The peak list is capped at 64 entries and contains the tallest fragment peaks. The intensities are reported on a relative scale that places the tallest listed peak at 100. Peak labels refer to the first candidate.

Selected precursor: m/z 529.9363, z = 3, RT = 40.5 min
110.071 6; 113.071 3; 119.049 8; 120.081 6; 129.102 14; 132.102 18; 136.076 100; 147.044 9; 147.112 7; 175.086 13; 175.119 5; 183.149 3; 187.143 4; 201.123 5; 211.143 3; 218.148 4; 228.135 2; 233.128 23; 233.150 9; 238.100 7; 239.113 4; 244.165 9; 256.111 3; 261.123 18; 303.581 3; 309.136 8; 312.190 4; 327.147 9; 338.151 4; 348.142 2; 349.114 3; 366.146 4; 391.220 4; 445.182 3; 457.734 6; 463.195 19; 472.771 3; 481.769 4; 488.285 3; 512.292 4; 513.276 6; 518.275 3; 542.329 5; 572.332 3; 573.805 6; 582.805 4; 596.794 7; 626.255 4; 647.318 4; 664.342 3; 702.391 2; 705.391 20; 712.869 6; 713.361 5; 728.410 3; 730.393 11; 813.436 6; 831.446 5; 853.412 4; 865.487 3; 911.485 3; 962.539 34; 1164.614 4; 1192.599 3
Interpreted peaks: y(1) (132.102); y(2) (233.150); y(5) (572.332); y(7) (865.487); y(8) (962.539); y(8)^2 (481.769); y(9) (1164.614); y(9)^2 (582.805); y(10)^2 (664.342); y(11)^2 (712.869); b(2) (261.123); b(4) (626.255); y(8)-H2O^2 (472.771); y(9)-H2O^2 (573.805); a(2) (233.128); internal-PI-CO (183.149); internal-PI (211.143); internal-YW[Oxidation]-CO (338.151); internal-YW[Oxidation] (366.146); internal-PHR (391.220); internal-PYW[Oxidation] (463.195); internal-PHRPIE (730.393); internal-PYW[Oxidation]PHR (853.412); imm(H) (110.071); imm(Y) (136.076)
Assignment: YPYW[Oxidation]PHRPIETL (90%)
Modifications: oxidation on W4 | Chemical formula: C77H106N18O19 | Calculated mass: 1586.7882 Da | Precursor mass error: -0.7 ppm | Explained intensity: 58% | Source protein: ATP synthase peripheral stalk subunit d, mitochondrial (ATP5PD, P13620) | Residues: 150-161 | Order not fixed by the main ion series: H6-R7, P8-E10

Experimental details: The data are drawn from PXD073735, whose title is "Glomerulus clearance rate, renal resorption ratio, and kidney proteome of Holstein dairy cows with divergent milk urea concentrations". The biological source of the sample is Bos taurus. The proteins were cleaved with trypsin. Data were collected on Q Exactive HF.